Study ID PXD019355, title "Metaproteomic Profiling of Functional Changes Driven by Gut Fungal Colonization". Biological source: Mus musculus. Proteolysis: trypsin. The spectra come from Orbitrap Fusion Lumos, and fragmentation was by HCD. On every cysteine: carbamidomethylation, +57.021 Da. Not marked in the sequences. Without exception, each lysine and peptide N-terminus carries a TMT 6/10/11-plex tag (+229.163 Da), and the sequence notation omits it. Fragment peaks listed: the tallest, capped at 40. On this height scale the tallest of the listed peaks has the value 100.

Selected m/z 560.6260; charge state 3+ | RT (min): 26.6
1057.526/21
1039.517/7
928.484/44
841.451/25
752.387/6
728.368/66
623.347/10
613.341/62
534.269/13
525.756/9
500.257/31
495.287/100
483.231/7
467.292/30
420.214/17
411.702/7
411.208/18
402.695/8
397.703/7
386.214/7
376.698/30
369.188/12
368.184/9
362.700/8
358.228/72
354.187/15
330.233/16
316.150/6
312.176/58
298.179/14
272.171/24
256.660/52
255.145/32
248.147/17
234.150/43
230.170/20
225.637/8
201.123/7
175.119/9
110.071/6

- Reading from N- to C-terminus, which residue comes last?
  That is arginine (R).

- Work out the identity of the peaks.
  175.119 y1; 272.171 y2; 386.214 y3; 500.257 y4; 613.341 y5; 728.368 y6; 841.451 y7; 928.484 y8; 1057.526 y9; 358.228 b1; 495.287 b2; 248.147 b2++; 623.347 b3; 312.176 b3++; 752.387 b4; 376.698 b4++; 420.214 b5++; 534.269 b7++; 255.145 y2-NH3; 369.188 y3-NH3; 483.231 y4-NH3; 1039.517 y9-H2O; 368.184 b4-NH3++; 411.208 b5-H2O++; 411.702 b5-NH3++; 525.756 b7-NH3++; 330.233 a1; 467.292 a2; 201.123 SL internal; 316.150 SLD internal; 110.071 imm(H); 230.170 tag ion

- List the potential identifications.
  QHQESLDINNPR (confidence 0.99)

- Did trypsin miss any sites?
  The peptide contains none.

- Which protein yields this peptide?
  unspecific monooxygenase (Cyp2c65, Q148B1), residues 250 to 261.

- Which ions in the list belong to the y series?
  y1, y2, y3, y4, y5, y6, y7, y8 and y9.